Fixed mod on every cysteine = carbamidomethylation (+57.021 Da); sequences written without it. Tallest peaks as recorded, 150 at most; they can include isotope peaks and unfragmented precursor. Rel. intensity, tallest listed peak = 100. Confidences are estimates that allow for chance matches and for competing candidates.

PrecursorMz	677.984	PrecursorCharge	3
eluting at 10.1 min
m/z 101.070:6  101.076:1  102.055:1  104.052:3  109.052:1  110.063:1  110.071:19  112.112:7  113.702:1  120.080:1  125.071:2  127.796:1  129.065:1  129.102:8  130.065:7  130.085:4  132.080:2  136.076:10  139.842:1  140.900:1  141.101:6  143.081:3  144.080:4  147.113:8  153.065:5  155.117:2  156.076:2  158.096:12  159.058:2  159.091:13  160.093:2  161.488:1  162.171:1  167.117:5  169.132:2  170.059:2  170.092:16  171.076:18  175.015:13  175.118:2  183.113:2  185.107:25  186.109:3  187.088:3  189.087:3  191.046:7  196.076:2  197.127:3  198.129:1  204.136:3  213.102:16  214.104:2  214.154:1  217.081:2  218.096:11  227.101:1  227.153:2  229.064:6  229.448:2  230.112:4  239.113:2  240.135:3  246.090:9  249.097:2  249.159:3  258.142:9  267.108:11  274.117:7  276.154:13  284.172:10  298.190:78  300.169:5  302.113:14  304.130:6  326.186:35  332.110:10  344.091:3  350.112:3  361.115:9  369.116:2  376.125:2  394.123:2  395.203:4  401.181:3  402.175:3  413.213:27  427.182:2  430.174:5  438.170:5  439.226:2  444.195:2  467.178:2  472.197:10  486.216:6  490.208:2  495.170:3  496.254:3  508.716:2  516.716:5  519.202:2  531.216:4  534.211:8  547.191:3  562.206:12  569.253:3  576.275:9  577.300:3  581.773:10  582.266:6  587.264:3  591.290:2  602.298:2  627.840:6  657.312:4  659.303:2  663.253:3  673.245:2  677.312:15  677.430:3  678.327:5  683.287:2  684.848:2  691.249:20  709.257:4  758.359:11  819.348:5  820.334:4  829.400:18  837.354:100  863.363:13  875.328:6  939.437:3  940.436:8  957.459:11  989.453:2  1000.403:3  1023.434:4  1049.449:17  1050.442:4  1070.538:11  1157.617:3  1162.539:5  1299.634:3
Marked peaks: y1 +K at 147.113 | y2 +H at 284.172 | y5 +CNV at 657.312 | y6 +T at 758.359 | y7 +A at 829.400 | y8 +Q at 957.459 | y9 +L at 1070.538 | y11 +TQ at 1299.634 | b2 +NM at 246.090 | b3 +D at 361.115 | b4 +W at 547.191 | y1-H2O at 129.102 | y1-NH3 at 130.085 | y8-H2O at 939.437 | y8-NH3 at 940.436 | y10-NH3²⁺ at 591.290 | b2-NH3 at 229.064 | b3-NH3 at 344.091 | a2 at 218.096 | a4 at 519.202 | imm(Q) at 101.070 | imm(M) at 104.052 | imm(H) at 110.071 | imm(W) at 159.091 | imm(W) iso1 at 160.093
Peptide call: NMDWVSTQLQATCNVHK
Confidence in the match: confident
Also possible: none in contention
PTMs: only the fixed ones; Molecular formula: C85H134N26O28S2; Theoretical neutral mass: 2030.9302 Da; Intensity explained: 19%; Bonds covered: 11 of 16; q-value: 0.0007; Stretches of unproven order: N1-M2, V5-S6, T7-Q8, C13-V15

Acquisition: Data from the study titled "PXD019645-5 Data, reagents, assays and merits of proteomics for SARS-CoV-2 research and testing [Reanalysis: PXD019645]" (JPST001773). Peptides were produced with trypsin as the protease. Spectra from Orbitrap Fusion Lumos.